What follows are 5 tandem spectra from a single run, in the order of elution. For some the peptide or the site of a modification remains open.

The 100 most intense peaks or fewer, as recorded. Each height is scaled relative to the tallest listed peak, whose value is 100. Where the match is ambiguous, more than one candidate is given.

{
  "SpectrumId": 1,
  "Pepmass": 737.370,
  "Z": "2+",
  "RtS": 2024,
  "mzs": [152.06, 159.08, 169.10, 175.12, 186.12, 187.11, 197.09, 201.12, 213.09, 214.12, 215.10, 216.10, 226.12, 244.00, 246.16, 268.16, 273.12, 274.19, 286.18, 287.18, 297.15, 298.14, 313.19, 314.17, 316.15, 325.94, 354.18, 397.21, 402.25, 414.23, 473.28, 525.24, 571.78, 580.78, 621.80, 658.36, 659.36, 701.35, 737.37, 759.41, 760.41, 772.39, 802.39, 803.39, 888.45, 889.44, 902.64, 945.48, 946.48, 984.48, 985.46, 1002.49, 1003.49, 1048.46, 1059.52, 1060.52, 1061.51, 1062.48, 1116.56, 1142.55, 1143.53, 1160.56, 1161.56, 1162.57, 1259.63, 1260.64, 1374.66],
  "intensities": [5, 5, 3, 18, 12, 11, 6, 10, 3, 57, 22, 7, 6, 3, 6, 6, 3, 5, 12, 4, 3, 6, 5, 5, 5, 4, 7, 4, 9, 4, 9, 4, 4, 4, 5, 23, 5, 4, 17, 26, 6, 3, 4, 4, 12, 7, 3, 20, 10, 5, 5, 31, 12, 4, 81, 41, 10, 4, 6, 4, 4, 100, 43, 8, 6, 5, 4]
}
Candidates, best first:
1) VN[Deamidated]VTGGGETGQAGAVR, 85%
2) VNVTGGGETGQAGAVR at M+1, 10%
Share of listed intensity explained: 77%
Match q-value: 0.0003
Assigned peaks, assuming the first:
175.12  y(1)
274.19  y(2)
402.25  y(4)
473.28  y(5)
658.36  y(7)
759.41  y(8)
888.45  y(9)
945.48  y(10)
1002.49  y(11)
1059.52  y(12)
1160.56  y(13)
580.78  y(13)^2
1259.63  y(14)
1374.66  y(15)
215.10  b(2)
314.17  b(3)
984.48  y(11)-H2O
985.46  y(11)-NH3
1142.55  y(13)-H2O
1143.53  y(13)-NH3
571.78  y(13)-H2O^2
621.80  y(14)-NH3^2
197.09  b(2)-H2O
397.21  b(4)-H2O
187.11  a(2)
286.18  a(3)
737.37  prec^2
159.08  internal TG
201.12  internal VT
216.10  internal TGG
273.12  internal TGGG
298.14  internal N[Deamidated]VT-H2O
316.15  internal N[Deamidated]VT
760.41  y(8) iso1
946.48  y(10) iso1
1003.49  y(11) iso1
1060.52  y(12) iso1
1061.51  y(12) iso2
1161.56  y(13) iso1
1260.64  y(14) iso1

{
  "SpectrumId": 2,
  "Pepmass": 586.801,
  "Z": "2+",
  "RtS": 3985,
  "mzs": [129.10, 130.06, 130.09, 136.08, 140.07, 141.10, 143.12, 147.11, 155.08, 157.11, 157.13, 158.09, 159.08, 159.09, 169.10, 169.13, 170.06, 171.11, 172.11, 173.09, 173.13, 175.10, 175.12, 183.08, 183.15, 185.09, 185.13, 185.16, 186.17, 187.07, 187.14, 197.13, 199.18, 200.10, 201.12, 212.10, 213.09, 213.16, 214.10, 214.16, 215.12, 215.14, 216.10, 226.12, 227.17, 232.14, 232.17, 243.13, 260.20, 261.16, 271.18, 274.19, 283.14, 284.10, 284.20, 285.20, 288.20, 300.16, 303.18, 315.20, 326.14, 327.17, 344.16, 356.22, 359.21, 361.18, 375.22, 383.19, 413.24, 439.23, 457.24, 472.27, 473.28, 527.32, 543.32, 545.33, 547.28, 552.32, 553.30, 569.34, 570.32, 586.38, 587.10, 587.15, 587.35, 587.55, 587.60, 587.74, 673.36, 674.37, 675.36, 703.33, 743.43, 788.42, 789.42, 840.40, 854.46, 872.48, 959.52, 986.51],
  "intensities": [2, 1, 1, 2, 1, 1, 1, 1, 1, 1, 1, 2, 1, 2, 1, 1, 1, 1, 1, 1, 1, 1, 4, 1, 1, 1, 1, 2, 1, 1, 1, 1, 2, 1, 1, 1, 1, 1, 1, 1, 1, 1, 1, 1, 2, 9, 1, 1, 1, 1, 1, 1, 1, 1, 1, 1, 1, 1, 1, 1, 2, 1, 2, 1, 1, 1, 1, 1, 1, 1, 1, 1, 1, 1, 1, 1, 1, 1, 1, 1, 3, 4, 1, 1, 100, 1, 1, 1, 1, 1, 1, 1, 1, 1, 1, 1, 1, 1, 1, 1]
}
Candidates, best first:
1) WNESIAPDIK, 90%
Share of listed intensity explained: 6%
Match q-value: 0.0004
Specificity: one end was not made by the enzyme
Assigned peaks:
147.11  y(1)
260.20  y(2)
375.22  y(3)
472.27  y(4)
743.43  y(7)
872.48  y(8)
986.51  y(9)
129.10  y(1)-H2O
130.09  y(1)-NH3
854.46  y(8)-H2O
284.10  b(2)-NH3
159.09  imm. W

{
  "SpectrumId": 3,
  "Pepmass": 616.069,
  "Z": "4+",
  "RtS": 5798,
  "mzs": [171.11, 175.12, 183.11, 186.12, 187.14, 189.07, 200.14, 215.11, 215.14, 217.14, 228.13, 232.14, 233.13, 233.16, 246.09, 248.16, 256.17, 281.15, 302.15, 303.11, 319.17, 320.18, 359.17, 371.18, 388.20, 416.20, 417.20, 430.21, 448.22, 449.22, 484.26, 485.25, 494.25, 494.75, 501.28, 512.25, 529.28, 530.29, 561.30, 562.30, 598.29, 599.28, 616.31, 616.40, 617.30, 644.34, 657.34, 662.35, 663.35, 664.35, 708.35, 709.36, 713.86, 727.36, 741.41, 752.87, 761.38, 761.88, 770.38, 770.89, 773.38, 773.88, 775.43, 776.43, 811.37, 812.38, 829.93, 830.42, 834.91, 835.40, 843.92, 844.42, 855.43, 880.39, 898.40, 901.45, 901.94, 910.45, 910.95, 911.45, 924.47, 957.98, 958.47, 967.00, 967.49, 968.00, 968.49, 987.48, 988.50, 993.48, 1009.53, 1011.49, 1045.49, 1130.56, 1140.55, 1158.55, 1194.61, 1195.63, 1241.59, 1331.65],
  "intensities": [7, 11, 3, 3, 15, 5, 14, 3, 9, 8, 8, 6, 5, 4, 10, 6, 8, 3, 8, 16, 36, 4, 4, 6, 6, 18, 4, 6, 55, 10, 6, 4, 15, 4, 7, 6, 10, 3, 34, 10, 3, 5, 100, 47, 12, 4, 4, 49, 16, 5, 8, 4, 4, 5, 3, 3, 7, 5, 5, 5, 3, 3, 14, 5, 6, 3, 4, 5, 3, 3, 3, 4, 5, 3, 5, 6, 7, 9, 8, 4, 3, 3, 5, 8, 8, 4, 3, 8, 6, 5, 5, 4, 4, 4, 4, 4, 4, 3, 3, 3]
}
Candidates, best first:
1) LGMNIISTK[Carbamidomethyl]DHGQSFLTLESGR, 55%
2) LGMNIISTKDH[Carbamidomethyl]GQSFLTLESGR, 15%
3) other, 30%
Assigned peaks, assuming the first:
175.12  y(1)
232.14  y(2)
319.17  y(3)
448.22  y(4)
561.30  y(5)
281.15  y(5)^2
662.35  y(6)
775.43  y(7)
1009.53  y(9)
1194.61  y(11)
1331.65  y(12)
910.45  y(16)^2
967.00  y(17)^2
171.11  b(2)
416.20  b(4)
529.28  b(5)
770.38  b(14)^2
843.92  b(15)^2
215.11  y(2)-NH3
430.21  y(4)-H2O
644.34  y(6)-H2O
657.34  y(12)-H2O^2
901.45  y(16)-H2O^2
957.98  y(17)-H2O^2
958.47  y(17)-NH3^2
512.25  b(5)-NH3
761.38  b(14)-H2O^2
834.91  b(15)-H2O^2
835.40  b(15)-NH3^2
388.20  a(4)
501.28  a(5)
187.14  internal LT-CO
189.07  internal GM
200.14  internal NI-CO
215.14  internal LT
228.13  internal NI
246.09  internal MN
303.11  internal GMN
359.17  internal MNI
320.18  y(3) iso1
417.20  b(4) iso1
449.22  y(4) iso1
530.29  b(5) iso1
562.30  y(5) iso1
663.35  y(6) iso1
664.35  y(6) iso2
761.88  b(14)-H2O^2 iso1
770.89  b(14)^2 iso1
776.43  y(7) iso1
844.42  b(15)^2 iso1
910.95  y(16)^2 iso1
911.45  y(16)^2 iso2
967.49  y(17)^2 iso1
968.00  y(17)^2 iso2
968.49  y(17)^2 iso3

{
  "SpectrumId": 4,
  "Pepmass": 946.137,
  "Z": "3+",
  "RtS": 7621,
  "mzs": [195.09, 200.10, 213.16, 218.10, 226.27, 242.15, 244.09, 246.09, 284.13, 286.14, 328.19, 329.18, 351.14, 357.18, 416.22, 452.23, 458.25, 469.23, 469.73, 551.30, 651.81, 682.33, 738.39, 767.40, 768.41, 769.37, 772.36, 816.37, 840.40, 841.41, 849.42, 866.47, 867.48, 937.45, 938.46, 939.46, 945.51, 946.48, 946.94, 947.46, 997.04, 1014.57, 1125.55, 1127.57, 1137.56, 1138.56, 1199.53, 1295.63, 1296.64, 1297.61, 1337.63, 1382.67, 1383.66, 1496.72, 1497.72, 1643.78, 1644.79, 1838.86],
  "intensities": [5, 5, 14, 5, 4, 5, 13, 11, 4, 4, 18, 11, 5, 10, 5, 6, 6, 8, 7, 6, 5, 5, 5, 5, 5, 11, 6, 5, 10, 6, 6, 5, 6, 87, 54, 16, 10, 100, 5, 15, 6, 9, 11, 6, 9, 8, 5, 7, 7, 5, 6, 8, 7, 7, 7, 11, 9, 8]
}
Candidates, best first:
1) LVDAGIQGMLGHFNSGTSIPASMVYNR at M+1, 99%
Share of listed intensity explained: 52%
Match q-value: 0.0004
Assigned peaks:
452.23  y(3)
551.30  y(4)
682.33  y(5)
769.37  y(6)
840.40  y(7)
937.45  y(8)
469.23  y(8)^2
1137.56  y(10)
1295.63  y(12)
1382.67  y(13)
1496.72  y(14)
1643.78  y(15)
213.16  b(2)
328.19  b(3)
195.09  internal GH
244.09  internal DAG
286.14  internal VDA
357.18  internal DAGI
469.73  y(8)^2 iso1
938.46  y(8) iso1
939.46  y(8) iso2
1138.56  y(10) iso1
1497.72  y(14) iso1
1644.79  y(15) iso1

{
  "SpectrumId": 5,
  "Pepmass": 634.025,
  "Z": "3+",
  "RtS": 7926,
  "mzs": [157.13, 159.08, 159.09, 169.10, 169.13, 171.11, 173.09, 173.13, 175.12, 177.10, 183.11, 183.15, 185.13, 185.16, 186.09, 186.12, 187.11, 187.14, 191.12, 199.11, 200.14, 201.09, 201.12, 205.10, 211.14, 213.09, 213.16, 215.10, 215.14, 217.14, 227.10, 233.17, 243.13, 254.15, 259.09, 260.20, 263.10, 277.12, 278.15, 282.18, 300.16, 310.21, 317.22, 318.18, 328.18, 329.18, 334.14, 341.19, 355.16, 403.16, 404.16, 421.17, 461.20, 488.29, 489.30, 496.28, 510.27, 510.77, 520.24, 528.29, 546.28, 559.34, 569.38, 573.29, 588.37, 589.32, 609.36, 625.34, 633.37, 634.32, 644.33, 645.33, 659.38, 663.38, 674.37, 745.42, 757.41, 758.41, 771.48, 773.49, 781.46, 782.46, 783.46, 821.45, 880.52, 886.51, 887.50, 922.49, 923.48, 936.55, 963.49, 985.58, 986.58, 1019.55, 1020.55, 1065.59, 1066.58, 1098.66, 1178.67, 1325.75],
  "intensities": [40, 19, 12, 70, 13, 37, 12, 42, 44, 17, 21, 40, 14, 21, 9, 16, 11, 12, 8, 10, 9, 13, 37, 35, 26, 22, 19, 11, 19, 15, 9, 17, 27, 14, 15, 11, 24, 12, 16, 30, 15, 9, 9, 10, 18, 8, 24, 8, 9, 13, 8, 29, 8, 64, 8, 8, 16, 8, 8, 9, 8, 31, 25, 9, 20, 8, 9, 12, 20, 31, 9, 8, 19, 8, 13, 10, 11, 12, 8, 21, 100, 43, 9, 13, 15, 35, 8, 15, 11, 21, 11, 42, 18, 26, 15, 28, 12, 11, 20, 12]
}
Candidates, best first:
1) RLSVLPDVPTFDELGIK at M+1, 99%
Share of listed intensity explained: 18%
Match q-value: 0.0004
Assigned peaks:
260.20  y(2)
317.22  y(3)
559.34  y(5)
674.37  y(6)
821.45  y(7)
922.49  y(8)
1019.55  y(9)
510.27  y(9)^2
569.38  b(5)
781.46  b(7)
880.52  b(8)
510.77  y(9)^2 iso1
782.46  b(7) iso1
783.46  b(7) iso2
1020.55  y(9) iso1

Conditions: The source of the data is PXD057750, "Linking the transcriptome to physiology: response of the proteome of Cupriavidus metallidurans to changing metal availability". Sample from Cupriavidus metallidurans CH34. The sample: medium: Tris-buffered mineral salt medium with sodium gluconate. Proteolysis: trypsin. Fragmentation by HCD; spectra measured on Orbitrap Exploris 480.